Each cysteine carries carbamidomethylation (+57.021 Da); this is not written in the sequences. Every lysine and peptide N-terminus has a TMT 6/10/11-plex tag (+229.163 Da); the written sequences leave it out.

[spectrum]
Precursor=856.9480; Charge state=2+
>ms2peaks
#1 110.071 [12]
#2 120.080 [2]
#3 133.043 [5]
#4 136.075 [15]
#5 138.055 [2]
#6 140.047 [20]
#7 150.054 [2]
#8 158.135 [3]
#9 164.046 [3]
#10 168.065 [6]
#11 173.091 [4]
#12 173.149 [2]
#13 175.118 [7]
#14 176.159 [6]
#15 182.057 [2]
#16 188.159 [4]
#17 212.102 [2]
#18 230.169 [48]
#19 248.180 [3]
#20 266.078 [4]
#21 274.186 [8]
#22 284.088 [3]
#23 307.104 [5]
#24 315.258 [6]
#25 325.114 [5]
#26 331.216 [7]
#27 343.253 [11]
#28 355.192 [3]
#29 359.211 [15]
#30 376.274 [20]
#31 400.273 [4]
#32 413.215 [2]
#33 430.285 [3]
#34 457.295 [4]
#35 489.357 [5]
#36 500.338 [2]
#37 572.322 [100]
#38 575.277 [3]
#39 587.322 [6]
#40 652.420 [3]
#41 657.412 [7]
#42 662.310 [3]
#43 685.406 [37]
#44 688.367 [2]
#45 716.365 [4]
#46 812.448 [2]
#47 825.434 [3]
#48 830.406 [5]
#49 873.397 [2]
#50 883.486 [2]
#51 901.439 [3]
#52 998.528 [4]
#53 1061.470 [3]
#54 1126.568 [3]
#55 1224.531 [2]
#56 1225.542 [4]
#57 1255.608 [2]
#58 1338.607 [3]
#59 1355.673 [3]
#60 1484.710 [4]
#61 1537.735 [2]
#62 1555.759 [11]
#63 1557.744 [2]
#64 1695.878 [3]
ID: EVEENACYLK
Estimated confidence: 0.99
Alternative assignments: none in contention
PTMs: only the fixed ones
Calculated monoisotopic mass: 1711.8857 Da
From protein: Structural maintenance of chromosomes protein (NEMVEDRAFT_v1g106520, A7S6N1)
Species: Nematostella vectensis
Neutral mass: 1711.881 Da
What each peak is: [(376.274, "y1"), (489.357, "y2"), (652.420, "y3"), (812.448, "y4"), (883.486, "y5"), (1126.568, "y7"), (1255.608, "y8"), (359.211, "b1"), (587.322, "b3"), (716.365, "b4"), (830.406, "b5"), (901.439, "b6"), (1061.470, "b7"), (1224.531, "b8"), (331.216, "a1"), (430.285, "a2"), (688.367, "a4"), (133.043, "imm. C(cam)"), (136.075, "imm. Y"), (230.169, "intact tag")]

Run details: The sample derives from Nematostella vectensis. Experimental condition: material: decellularized mesoglea (extracellular matrix). The digesting enzyme was trypsin. Measurements were performed with Q Exactive as the instrument.